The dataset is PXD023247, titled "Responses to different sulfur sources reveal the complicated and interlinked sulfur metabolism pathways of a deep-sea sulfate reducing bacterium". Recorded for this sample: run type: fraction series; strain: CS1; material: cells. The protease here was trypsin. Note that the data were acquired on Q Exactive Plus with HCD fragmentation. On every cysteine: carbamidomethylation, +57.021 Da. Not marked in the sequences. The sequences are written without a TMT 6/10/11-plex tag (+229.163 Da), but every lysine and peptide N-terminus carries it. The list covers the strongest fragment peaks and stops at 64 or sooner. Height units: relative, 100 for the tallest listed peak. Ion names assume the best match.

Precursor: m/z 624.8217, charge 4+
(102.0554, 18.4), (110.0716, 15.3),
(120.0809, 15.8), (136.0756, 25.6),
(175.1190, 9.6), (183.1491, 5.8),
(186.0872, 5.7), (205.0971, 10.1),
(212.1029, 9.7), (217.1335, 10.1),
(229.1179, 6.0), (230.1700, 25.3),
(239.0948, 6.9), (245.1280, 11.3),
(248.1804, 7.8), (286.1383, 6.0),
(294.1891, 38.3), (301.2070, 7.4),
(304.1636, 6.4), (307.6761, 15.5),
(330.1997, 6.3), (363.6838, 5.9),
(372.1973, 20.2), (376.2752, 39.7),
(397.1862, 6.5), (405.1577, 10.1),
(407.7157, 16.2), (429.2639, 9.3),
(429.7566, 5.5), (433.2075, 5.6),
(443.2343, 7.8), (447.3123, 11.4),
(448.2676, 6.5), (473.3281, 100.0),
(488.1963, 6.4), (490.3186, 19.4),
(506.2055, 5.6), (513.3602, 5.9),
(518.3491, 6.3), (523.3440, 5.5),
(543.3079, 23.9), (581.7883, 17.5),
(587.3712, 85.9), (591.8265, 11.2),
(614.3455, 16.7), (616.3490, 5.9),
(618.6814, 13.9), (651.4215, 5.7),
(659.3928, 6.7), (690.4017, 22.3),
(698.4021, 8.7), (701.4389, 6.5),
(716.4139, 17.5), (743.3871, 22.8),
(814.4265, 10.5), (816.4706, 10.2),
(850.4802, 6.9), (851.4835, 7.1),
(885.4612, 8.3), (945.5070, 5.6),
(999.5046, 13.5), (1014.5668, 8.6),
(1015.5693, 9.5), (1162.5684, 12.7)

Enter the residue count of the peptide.
It contains 18 residues.

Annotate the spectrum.
y1	376.2752
y2	490.3186
y3	587.3712
y3^2	294.1891
y4	716.4139
b1	301.2070
b2	429.2639
b3	543.3079
b4	614.3455
b5	743.3871
b6	814.4265
b7	885.4612
b8	999.5046
b9	1162.5684
y4-H2O	698.4021
internal-NA	186.0872
internal-PN	212.1029
internal-PF-CO	217.1335
internal-PF	245.1280
internal-PFC	405.1577
internal-PFCT	506.2055
immonium E	102.0554
immonium F	120.0809
immonium Y	136.0756
intact tag	230.1700

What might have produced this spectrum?
  AQNAEAANYPFCTIEPNK | 99%

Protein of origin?
Ribosome-binding ATPase YchF (ychF, A0A6P1ZN81), residues 25 to 42.

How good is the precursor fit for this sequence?
The calculated m/z equals 624.8203; accordingly, the error equals +2.3 ppm.

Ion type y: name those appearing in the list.
y1, y2, y3 and y4.

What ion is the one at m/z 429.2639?
m/z 429.2639 is identified as b2, representing the first 2 residues (AQ), charge 1+.